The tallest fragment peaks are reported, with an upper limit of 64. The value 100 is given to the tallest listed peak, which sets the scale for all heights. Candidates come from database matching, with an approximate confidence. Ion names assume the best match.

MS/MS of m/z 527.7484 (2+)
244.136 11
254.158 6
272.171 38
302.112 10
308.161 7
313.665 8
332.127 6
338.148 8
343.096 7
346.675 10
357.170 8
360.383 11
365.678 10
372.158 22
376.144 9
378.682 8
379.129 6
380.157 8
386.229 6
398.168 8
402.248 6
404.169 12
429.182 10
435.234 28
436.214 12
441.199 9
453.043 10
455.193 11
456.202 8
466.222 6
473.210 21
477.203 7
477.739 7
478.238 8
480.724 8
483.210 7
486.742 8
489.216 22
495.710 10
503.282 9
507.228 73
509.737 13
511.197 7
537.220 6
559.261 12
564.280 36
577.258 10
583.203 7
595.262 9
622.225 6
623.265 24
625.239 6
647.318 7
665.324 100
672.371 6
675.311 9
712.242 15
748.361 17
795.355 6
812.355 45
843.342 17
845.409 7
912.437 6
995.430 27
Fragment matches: 272.17 y_2 | 435.23 y_3 | 564.28 y_4 | 665.32 y_5 | 812.36 y_6 | 647.32 y_5-H2O | 748.36 y_6-CH4SO | 398.17 y_6-NH3^2 | 372.16 b_3-H2O | 473.21 b_4-H2O
Ranked matches:
1. ELM(+15.99)TEYPR, near certain, 99%
Bond coverage: 5 of 7
Protein: DNA-directed RNA polymerase subunit beta (rpoB, Q57CP8)
Organism: Brucella abortus
Neutral mass: 1053.482 Da
Residues the ladder does not order: E1-L2, P7-R8

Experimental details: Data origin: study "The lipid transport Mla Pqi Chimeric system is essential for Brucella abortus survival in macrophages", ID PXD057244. The sample material stems from Brucella abortus. The sample: material: cell lysate; extract: Strep-tag affinity pull-down of MpcA (MagStrep XT beads). The peptides result from digestion with trypsin. The peptides were measured on timsTOF Pro.